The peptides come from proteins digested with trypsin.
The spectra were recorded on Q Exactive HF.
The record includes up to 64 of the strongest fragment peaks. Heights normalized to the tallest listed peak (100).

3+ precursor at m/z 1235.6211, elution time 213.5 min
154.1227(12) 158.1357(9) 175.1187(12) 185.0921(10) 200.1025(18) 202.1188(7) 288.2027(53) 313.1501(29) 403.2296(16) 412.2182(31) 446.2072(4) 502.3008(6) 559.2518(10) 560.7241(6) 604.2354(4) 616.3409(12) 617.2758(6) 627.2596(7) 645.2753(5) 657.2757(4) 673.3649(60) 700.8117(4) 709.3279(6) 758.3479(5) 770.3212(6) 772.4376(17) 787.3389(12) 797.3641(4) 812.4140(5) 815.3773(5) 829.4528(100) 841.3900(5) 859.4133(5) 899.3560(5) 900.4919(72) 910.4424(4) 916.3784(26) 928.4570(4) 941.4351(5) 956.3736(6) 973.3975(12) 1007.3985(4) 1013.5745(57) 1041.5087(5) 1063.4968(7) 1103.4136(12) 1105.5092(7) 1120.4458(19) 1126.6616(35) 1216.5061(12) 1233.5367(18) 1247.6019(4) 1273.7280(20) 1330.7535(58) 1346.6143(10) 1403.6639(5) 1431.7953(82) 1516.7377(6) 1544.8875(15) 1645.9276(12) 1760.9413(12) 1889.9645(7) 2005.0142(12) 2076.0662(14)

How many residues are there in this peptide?
Its length is 35 residues.

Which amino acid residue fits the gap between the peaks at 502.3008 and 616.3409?
The gap amounts to 114.0401; the matching residue is asparagine (N) at residue mass 114.0429.

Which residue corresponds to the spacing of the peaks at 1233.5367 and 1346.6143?
Gap of 113.0776 observed, consistent with residue mass 113.0841 for leucine or isoleucine (L/I).

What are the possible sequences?
1) (ac)-AAQVM(ox)NNEGM(ox)LLAVLADEDTITGFLLAGVGNVDLR (99%)

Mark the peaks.
175.12 (y1) | 185.09 (b2) | 200.10 (internal-AQ) | 202.12 (y3 2+) | 288.20 (y2) | 313.15 (b3) | 403.23 (y3) | 412.22 (b4) | 446.21 (internal-AQVM(ox)) | 502.30 (y4) | 559.25 (b5) | 616.34 (y5) | 673.36 (y6) | 770.32 (b7-NH3) | 772.44 (y7) | 787.34 (b7) | 812.41 (y8-NH3) | 829.45 (y8) | 899.36 (b8-NH3) | 900.49 (y9) | 916.38 (b8) | 956.37 (b9-NH3) | 973.40 (b9) | 1013.57 (y10) | 1103.41 (b10-NH3) | 1120.45 (b10) | 1126.66 (y11) | 1216.51 (b11-NH3) | 1233.54 (b11) | 1273.73 (y12) | 1330.75 (y13) | 1346.61 (b12) | 1431.80 (y14) | 1516.74 (b14) | 1544.89 (y15) | 1645.93 (y16) | 1760.94 (y17) | 2005.01 (y19) | 2076.07 (y20)

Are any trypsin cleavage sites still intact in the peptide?
No.